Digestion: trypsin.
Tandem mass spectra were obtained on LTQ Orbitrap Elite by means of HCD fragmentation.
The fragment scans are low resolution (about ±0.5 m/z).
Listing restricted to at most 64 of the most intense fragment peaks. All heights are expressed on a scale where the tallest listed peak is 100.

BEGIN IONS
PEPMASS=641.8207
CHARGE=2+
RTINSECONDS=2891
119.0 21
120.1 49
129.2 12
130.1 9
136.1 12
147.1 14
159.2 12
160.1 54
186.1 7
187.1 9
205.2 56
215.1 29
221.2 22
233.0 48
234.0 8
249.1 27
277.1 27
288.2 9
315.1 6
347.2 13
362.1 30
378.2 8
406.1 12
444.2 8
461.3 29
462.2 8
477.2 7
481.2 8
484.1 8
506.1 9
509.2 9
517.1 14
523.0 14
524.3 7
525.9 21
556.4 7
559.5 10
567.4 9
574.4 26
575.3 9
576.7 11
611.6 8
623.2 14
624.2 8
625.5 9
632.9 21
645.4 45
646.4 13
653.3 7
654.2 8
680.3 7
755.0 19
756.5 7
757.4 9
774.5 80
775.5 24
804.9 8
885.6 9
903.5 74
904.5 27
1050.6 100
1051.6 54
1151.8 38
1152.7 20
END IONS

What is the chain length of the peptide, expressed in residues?
11 residues.

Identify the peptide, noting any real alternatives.
MTFEEAINSIK, probability 99%

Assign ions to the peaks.
120.1  F immonium
129.2  y1-H2O
147.1  y1
205.2  a2
215.1  b2-H2O
233.0  b2
347.2  y3
362.1  b3-H2O
461.3  y4
462.2  y4 isotope
481.2  a4
509.2  b4
525.9  y9 2+
556.4  y5-H2O
574.4  y5
575.3  y5 isotope
632.9  p-H2O 2+
645.4  y6
646.4  y6 isotope
756.5  y7-H2O
757.4  y7-NH3
774.5  y7
775.5  y7 isotope
903.5  y8
904.5  y8 isotope
1050.6  y9
1051.6  y9 isotope
1151.8  y10
1152.7  y10 isotope

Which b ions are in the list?
b2 and b4.